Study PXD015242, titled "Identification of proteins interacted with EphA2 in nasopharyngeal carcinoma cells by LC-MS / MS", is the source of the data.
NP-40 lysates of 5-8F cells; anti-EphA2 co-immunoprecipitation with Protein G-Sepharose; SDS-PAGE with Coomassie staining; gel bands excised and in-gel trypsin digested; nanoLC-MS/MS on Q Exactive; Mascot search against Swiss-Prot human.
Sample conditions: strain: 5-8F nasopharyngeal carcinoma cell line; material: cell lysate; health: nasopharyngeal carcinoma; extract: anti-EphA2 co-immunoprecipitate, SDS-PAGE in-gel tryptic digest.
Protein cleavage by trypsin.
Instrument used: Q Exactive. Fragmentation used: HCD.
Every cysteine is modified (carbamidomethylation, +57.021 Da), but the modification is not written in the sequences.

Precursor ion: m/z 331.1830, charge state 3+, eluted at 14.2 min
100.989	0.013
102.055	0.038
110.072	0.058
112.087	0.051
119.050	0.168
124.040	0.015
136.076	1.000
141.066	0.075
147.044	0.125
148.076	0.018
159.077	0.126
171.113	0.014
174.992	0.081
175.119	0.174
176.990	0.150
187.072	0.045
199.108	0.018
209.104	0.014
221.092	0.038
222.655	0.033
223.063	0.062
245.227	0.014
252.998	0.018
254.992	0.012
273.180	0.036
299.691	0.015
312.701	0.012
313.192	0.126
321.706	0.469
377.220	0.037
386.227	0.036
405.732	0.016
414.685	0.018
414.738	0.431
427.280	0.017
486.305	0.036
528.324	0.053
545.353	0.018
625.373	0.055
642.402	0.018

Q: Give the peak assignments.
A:
ion	m/z
immonium E	102.055
immonium R-NH3	112.087
immonium Y	136.076
int. GE-CO	159.077
int. PT-CO	171.113
y1	175.119
int. GE	187.072
int. PT	199.108
b2	221.092
y3++	222.655
y4++	273.180
y5-H2O++	312.701
y5-NH3++	313.192
y5++	321.706
y6-H2O++	377.220
y6++	386.227
y7-H2O++	405.732
y7++	414.738
y3-NH3	427.280
y4-NH3	528.324
y4	545.353
y5-NH3	625.373
y5	642.402

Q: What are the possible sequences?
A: YGEPTLRR
Conf.: 0.99

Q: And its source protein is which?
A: 26S proteasome non-ATPase regulatory subunit 2 (PSMD2, Q13200), residues 681 to 688.